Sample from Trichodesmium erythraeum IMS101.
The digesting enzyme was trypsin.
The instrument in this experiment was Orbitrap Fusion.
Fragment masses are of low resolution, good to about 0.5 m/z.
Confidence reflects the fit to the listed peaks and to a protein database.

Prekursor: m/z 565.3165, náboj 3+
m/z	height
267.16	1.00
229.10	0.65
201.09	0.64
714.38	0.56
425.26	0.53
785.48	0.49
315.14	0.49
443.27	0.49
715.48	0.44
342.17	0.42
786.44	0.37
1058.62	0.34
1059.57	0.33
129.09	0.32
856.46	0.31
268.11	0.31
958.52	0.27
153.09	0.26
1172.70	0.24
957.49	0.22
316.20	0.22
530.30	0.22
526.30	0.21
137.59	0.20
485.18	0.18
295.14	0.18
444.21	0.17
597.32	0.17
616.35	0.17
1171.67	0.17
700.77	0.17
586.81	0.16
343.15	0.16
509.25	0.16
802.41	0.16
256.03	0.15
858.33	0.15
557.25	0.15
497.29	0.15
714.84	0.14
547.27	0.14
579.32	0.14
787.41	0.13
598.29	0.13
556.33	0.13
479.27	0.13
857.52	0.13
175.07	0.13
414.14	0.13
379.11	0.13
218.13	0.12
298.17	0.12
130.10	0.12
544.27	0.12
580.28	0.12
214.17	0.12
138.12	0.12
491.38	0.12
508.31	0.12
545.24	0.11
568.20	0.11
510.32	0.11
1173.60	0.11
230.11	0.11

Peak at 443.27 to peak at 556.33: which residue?
Difference 113.06, in line with leucine or isoleucine (L/I) (residue mass 113.08).

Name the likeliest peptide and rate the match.
FFPMLTTAAGTIKPAK - very high, 99%

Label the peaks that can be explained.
{"y1-18": 129.09, "y2-17": 201.09, "y2": 218.13, "a2": 267.16, "b2": 295.14, "y3-17": 298.17, "y3": 315.14, "y4-18": 425.26, "y4": 443.27, "y4 M+1": 444.21, "y10^2": 479.27, "y11^2": 530.30, "y5": 556.33, "y12^2": 586.81, "y7": 714.38, "y8": 785.48, "y9": 856.46, "y9 M+1": 857.52, "y10": 957.49, "y11": 1058.62, "y12": 1171.67}

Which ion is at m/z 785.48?
m/z 785.48 is labelled y8, which refers to the last 8 residues (AGTIKPAK), charge 1+.

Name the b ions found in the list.
b2.

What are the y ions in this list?
y2, y3, y4, y5, y7, y8, y9, y10, y11 and y12.

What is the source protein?
NAD(P) transhydrogenase subunit alpha part 1 (Tery_4705, Q10VQ6), residues 154 to 169.